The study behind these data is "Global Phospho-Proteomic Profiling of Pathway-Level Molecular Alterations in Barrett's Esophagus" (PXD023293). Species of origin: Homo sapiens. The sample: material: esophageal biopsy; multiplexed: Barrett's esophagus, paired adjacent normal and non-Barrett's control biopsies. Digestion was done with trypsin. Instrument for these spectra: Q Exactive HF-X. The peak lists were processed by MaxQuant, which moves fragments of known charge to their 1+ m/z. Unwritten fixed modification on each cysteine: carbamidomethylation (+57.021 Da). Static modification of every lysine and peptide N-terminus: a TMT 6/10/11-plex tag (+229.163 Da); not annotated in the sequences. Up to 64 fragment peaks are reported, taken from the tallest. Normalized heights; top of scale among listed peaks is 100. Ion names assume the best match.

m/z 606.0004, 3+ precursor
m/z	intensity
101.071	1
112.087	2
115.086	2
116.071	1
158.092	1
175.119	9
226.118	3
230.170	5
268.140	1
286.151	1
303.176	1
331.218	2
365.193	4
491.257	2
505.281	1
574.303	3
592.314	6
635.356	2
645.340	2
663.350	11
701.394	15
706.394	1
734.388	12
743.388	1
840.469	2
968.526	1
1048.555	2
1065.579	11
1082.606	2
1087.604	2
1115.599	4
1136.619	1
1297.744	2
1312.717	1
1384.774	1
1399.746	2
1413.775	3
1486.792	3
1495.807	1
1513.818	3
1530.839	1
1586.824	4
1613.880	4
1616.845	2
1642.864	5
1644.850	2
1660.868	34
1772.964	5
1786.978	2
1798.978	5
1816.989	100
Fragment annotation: y1 +R at 175.12; y2 +Q at 303.18; y4 +ST at 491.26; y6 +PI at 701.39; y9 +PQR at 1082.61; y14++ at 743.39; b1 +T at 331.22; b3 +SS at 505.28; b4 +S at 592.31; b5 +A at 663.35; b6 +A at 734.39; b9 +PQR at 1115.60; b13 at 1513.82; y1-NH3 at 158.09; y2-NH3 at 286.15; y7-NH3 at 840.47; y8-NH3 at 968.53; y9-NH3 at 1065.58; y10-NH3 at 1136.62; b4-H2O at 574.30; b5-H2O at 645.34; b13-H2O at 1495.81; a5 at 635.36; a6 at 706.39; a9 at 1087.60; Q immonium at 101.07; R-NH3 immonium at 112.09; tag ion at 230.17
Top hit: TSSSAAPQRPISTQR, 0.99
Molecular formula: C72[13C]4H131N24[15N]O26; Monoisotopic mass: 1814.9802 Da; Intensity explained: 36%; Backbone bonds with an ion: 9 of 14; Protein's organism: Homo sapiens; Measured neutral mass: 1814.979 Da; Cleavage: one end was not made by the enzyme; Residues the ladder does not order: P7-R9, P10-I11, S12-T13